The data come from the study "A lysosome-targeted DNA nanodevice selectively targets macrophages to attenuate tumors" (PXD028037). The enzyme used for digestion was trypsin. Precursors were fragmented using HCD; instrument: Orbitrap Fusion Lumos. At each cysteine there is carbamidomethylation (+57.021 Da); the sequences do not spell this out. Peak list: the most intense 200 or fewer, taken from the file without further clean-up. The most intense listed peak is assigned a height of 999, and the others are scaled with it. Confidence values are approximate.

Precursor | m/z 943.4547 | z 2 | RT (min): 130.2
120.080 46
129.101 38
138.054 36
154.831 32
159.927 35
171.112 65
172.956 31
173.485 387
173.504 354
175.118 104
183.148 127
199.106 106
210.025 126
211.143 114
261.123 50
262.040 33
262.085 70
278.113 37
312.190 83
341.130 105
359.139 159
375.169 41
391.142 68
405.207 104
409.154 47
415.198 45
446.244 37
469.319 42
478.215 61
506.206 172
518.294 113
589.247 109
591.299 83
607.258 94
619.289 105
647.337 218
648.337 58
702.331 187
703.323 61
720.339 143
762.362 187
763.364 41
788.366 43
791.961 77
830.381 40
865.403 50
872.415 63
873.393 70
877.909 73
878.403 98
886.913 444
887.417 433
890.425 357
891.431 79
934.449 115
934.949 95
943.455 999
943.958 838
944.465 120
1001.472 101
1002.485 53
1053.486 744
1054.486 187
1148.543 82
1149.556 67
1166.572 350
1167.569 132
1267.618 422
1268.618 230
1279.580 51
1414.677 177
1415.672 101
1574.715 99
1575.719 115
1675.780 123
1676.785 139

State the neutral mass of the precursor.
Taking the proton mass 1.00728 off the m/z and then multiplying by 2 gives 1884.895 Da.

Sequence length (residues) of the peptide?
A total of 15 residues.

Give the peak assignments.
175.12 y1 +R
405.21 y3 +TE
518.29 y4 +I
647.34 y5 +E
762.36 y6 +D
890.43 y7 +Q
1053.49 y8 +Y
1166.57 y9 +L
1267.62 y10 +T
1414.68 y11 +F
1574.72 y12 +C
1675.78 y13 +T
886.91 y14++ +P
211.14 b2 +IP
312.19 b3 +T
619.29 b5 +CF
720.34 b6 +T
872.42 y7-H2O
873.39 y7-NH3
877.91 y14-H2O++
878.40 y14-NH3++
702.33 b6-H2O
183.15 a2
591.30 a5
934.45 precursor-H2O++
943.46 precursor++
171.11 int PT-CO
199.11 int PT
262.09 int TC
341.13 int PTC-H2O
359.14 int PTC
391.14 int TCF-H2O
409.15 int TCF
506.21 int PTCF
607.26 int PTCFT
120.08 immonium F
648.34 y5 M+1
763.36 y6 M+1
887.42 y14++ M+1
891.43 y7 M+1
934.95 precursor-H2O++ M+1
943.96 precursor++ M+1
944.47 precursor++ M+2
1054.49 y8 M+1
1167.57 y9 M+1
1268.62 y10 M+1
1415.67 y11 M+1
1575.72 y12 M+1
1676.79 y13 M+1

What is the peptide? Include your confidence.
IPTCFTLYQDEITER
Probability: 0.99

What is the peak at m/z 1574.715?
The signal at m/z 1574.715 corresponds to y12, namely the last 12 residues (CFTLYQDEITER), charge 1+.

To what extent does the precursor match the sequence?
We calculate m/z 943.4537, so the error is +1.1 ppm.

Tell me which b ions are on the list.
b2, b3, b5 and b6.